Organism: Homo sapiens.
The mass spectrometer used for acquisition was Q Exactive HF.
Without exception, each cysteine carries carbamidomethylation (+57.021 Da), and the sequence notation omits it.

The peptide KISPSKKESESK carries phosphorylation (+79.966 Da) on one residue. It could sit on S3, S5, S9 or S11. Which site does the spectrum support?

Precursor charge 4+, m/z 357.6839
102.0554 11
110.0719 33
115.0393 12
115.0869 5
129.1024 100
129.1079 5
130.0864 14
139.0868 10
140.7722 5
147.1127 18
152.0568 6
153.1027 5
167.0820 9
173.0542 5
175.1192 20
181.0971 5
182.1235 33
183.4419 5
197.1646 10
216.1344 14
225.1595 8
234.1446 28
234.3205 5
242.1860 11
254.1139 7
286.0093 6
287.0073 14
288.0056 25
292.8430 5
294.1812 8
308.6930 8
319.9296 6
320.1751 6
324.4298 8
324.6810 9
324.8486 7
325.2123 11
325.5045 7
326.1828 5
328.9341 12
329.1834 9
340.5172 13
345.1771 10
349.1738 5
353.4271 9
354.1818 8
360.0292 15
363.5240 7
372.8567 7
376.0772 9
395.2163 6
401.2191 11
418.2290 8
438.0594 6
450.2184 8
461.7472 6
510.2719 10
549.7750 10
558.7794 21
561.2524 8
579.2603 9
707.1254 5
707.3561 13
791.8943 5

S3, not S5, is consistent with y9^3 at 340.5172, y8^2 at 461.7472 and y9^2 at 510.2719. The modification must be on S3, not on S9, to fit y9^3 at 340.5172, y9^2 at 510.2719 and y6 at 707.3561. When tested against y2 at 234.1446, y9^3 at 340.5172 and y6 at 707.3561, the placement at S3 holds and the placement at S11 does not. site: S3 | peptide: KIS[+79.9663]PSKKESESK.

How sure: firm
Fragment matches: immonium E (102.0554) | y1-H2O (129.1024) | y1-NH3 (130.0864) | y1 (147.1127) | y2-H2O (216.1344) | b2-NH3 (225.1595) | y2 (234.1446) | b2 (242.1860) | y9^3 (340.5172) | y3-H2O (345.1771) | p-NH3^4 (353.4271) | y6^2 (354.1818) | y7^2 (418.2290) | y4 (450.2184) | y8^2 (461.7472) | y9^2 (510.2719) | y5-H2O (561.2524) | y5 (579.2603) | y6 (707.3561)